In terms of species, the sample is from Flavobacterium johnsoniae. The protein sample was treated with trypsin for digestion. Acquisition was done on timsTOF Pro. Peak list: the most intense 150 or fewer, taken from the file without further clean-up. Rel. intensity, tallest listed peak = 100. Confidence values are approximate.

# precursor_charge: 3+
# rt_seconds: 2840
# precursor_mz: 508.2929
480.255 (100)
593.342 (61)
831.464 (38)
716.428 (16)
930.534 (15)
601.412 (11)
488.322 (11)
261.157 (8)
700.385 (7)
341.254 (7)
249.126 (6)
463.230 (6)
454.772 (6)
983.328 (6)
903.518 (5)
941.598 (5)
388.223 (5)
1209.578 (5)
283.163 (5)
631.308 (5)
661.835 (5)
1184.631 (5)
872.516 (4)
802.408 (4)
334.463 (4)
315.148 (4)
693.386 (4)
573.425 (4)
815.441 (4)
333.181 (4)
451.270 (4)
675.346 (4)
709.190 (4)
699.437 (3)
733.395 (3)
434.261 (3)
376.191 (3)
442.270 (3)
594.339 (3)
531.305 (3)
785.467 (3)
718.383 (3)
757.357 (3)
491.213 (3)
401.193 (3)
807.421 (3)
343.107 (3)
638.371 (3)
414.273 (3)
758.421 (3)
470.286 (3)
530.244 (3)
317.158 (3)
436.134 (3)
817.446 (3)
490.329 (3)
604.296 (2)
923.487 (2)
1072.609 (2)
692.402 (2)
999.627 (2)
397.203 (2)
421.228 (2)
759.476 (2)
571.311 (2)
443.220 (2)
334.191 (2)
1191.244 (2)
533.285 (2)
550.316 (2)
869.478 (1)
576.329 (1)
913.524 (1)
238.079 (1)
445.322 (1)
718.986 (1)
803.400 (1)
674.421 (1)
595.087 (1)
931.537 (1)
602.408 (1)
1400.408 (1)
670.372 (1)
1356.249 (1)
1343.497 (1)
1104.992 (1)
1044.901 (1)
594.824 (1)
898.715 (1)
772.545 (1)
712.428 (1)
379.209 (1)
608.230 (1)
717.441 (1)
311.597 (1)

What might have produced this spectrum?
KVIFIDDVLFTGR, probability 0.99

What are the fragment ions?
480.255 → y(4)
593.342 → y(5)
831.464 → b(7)
716.428 → b(6)
930.534 → b(8)
601.412 → b(5)
488.322 → b(4)
261.157 → int(IF)
341.254 → b(3)
463.230 → y(4)-17
333.181 → y(3)
491.213 → int(FIDD)
807.421 → y(7)
692.402 → y(6)
931.537 → b(8) 13C

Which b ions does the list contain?
b3, b4, b5, b6, b7 and b8.

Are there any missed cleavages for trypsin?
1 altogether: after K1.

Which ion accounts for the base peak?
m/z 480.255 is identified as y(4), representing the last 4 residues (FTGR), charge 1+.

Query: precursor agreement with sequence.
m/z (calc) = 508.2924; error = +0.9 ppm.